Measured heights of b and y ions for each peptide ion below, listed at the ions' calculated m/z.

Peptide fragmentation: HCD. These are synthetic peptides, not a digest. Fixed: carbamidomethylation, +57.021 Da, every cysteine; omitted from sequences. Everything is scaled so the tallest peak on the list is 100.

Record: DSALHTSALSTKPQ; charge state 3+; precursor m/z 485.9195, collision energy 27
560.304 = 100 [y5], 783.363 = 52 [b8], 244.129 = 42 [y2]
627.346 = 31 [y12++], 473.272 = 26 [y4], 673.388 = 15 [y6]
203.066 = 13 [b2], 280.656 = 13 [y5++], 372.224 = 11 [y3]
535.285 = 9 [y10++], 337.198 = 8 [y6++], 712.326 = 8 [b7]
896.447 = 8 [b9], 591.828 = 8 [y11++], 392.185 = 7 [b8++]
670.862 = 4 [y13++], 448.727 = 4 [b9++], 492.243 = 4 [b10++]
625.294 = 4 [b6], 744.425 = 4 [y7], 932.505 = 3 [y9]
831.457 = 3 [y8], 356.667 = 3 [b7++], 147.076 = 3 [y1]
274.103 = 1 [b3], 237.140 = 1 [y4++], 387.187 = 1 [b4]

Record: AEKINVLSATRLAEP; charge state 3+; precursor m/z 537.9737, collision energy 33
116.071 = 100 [y1], 844.452 = 76 [y8], 655.377 = 62 [b6]
556.309 = 19 [b5], 442.266 = 18 [b4], 757.420 = 16 [y7]
748.925 = 15 [b14++], 686.383 = 12 [y6], 648.885 = 12 [b12++]
684.404 = 8 [b13++], 329.182 = 8 [b3], 201.087 = 8 [b2]
642.370 = 8 [y12++], 592.343 = 7 [b11++], 1056.605 = 6 [y10]
768.461 = 5 [b7], 957.536 = 5 [y9], 328.192 = 4 [b6++]
926.531 = 4 [b9], 1027.578 = 4 [b10], 585.336 = 3 [y5]
428.250 = 3 [b8++], 855.493 = 2 [b8], 245.113 = 2 [y2]
278.658 = 1 [b5++], 706.417 = 1 [y13++], 1296.763 = 1 [b12]
384.734 = 1 [b7++]

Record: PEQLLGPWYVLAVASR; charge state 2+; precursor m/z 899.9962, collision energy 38
355.161 = 100 [b3], 1218.663 = 87 [y11], 1161.641 = 46 [y10]
227.103 = 45 [b2], 1331.747 = 33 [y12], 468.245 = 26 [b4]
175.119 = 21 [y1], 1444.831 = 14 [y13], 616.378 = 13 [y6]
333.188 = 10 [y3], 715.446 = 9 [y7], 878.509 = 9 [y8]
432.257 = 7 [y4], 1064.589 = 6 [y9], 503.294 = 6 [y5]

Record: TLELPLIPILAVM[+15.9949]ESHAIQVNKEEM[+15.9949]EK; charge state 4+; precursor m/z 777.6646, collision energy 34
215.139 = 100 [b2], 344.182 = 84 [b3], 1164.582 = 82 [y20++]
776.724 = 25 [y20+++], 1059.514 = 16 [y18++], 1002.972 = 13 [y17++]
457.266 = 11 [b4], 967.453 = 8 [y16++], 814.419 = 7 [y21+++]
1221.124 = 6 [y21++], 917.919 = 6 [y15++], 923.414 = 6 [y7]
147.113 = 5 [y1], 1150.541 = 5 [y9], 552.233 = 5 [y4]
706.678 = 4 [y18+++], 681.276 = 4 [y5], 1116.056 = 4 [y19++]
667.403 = 4 [b6], 1022.482 = 3 [y8], 554.318 = 3 [b5]
1263.625 = 3 [y10], 884.464 = 3 [y23+++], 423.191 = 3 [y3]
809.371 = 3 [y6], 779.880 = 3 [y13++], 844.401 = 2 [y14++]
212.099 = 2 [y3++], 645.305 = 2 [y16+++]